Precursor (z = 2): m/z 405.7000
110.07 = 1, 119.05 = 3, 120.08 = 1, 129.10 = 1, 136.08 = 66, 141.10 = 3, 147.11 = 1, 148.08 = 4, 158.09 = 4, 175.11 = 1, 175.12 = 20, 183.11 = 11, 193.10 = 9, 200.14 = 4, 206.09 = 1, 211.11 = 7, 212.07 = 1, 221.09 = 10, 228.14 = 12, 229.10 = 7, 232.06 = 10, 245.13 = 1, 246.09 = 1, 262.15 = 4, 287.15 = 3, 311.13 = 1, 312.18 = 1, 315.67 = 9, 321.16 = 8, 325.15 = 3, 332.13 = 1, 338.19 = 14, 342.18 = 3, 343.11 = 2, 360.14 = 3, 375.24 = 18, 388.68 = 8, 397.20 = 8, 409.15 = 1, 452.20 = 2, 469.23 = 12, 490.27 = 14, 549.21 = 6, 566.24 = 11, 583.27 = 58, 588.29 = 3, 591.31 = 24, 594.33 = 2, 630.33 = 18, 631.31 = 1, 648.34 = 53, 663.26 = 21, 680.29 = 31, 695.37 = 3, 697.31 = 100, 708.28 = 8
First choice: INNMYR
Certainty: probable
Modifications: none | Mass error: +0.0 ppm | Matched intensity: 58% | Bond coverage: 5 of 5 | Protein: Cytoplasmic dynein 2 heavy chain 1 (DYNC2H1, Q8NCM8) | Measured neutral mass: 809.385 Da | Residues the ladder does not order: none
Peak labels:
  697.31 y5
  136.08 imm Y
  583.27 y4
  680.29 y5-NH3
  175.12 y1
  338.19 y2
  469.23 y3
  228.14 b2
  566.24 y4-NH3
  321.16 y2-NH3
  211.11 b2-NH3
  229.10 int(NN)
  158.09 y1-NH3
  200.14 a2
  342.18 b3
  325.15 b3-NH3
  360.14 int(NNM)
  452.20 y3-NH3
  409.15 int(NMY)
  246.09 int(NM)

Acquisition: Species of origin: Homo sapiens. For digestion, trypsin was used. Fragmentation by HCD.